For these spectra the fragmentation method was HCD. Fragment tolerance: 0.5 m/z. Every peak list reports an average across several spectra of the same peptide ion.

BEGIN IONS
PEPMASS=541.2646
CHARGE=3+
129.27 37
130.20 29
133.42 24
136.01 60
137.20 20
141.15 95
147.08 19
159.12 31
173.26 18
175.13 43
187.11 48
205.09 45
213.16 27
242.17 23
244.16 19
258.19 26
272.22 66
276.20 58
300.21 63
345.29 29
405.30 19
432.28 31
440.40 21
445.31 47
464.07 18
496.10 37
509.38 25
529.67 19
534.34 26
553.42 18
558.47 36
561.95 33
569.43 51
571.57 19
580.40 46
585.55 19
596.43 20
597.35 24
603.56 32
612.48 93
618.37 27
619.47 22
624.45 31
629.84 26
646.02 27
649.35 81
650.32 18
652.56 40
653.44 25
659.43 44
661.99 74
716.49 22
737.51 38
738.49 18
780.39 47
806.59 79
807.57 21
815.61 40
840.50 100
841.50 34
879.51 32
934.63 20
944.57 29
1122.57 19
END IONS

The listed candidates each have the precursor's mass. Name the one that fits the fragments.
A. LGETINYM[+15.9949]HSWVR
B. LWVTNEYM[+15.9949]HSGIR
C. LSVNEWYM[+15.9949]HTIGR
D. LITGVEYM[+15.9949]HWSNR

It is B, LWVTNEYM[+15.9949]HSGIR. Matched fragment ions of the b and y series: 4 for A, 13 for B, 5 for C and 4 for D.

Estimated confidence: near certain, 99%
Fragment ions: {"136.01": "Y immonium", "159.12": "W immonium", "173.26": "y3(2+)", "175.13": "y1", "272.22": "a2", "300.21": "b2", "345.29": "y3", "432.28": "y4", "440.40": "y7(2+)", "561.95": "y9(2+)", "569.43": "y5", "597.35": "b5-17", "612.48": "y10(2+)", "661.99": "y11(2+)", "716.49": "y6", "879.51": "y7", "1122.57": "y9"}